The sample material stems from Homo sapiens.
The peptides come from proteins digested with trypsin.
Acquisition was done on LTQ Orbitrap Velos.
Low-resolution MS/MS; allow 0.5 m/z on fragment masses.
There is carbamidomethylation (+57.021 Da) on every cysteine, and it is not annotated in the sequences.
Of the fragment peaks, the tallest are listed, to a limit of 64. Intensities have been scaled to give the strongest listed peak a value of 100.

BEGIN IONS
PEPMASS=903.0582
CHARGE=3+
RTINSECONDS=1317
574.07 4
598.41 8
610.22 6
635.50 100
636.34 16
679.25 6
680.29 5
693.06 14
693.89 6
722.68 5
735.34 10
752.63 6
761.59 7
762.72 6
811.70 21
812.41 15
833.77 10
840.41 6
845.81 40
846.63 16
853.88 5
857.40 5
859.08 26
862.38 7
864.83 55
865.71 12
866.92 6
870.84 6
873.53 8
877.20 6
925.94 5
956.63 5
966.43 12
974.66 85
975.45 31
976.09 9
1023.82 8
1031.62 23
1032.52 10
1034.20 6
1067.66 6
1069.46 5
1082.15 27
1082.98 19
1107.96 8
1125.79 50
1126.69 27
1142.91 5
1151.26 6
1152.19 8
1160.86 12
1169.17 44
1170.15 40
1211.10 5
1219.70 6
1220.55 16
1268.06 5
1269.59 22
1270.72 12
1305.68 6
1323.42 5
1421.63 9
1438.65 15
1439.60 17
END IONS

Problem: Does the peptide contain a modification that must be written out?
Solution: No.

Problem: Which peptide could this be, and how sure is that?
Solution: DGPTSSTNPEVTHDPCNYHSHAGAR
Posterior probability: 99%

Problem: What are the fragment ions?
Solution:
598.41 y6
635.50 y11 2+
693.06 y12 2+
735.34 y7
761.59 y13 2+
811.70 y14 2+
845.81 y23 3+
857.40 b9
864.83 y24 3+
925.94 y16 2+
974.66 y17 2+
1031.62 y18 2+
1082.15 y19 2+
1125.79 y20 2+
1169.17 y21 2+
1219.70 y22 2+
1268.06 y23 2+
1269.59 y11
1270.72 y11 iso1
1323.42 b13
1438.65 b14
1439.60 b14 iso1

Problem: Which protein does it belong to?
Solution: Repulsive guidance molecule B (RGMB, Q6NW40), residues 124 to 148.

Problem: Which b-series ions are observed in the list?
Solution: b9, b13 and b14.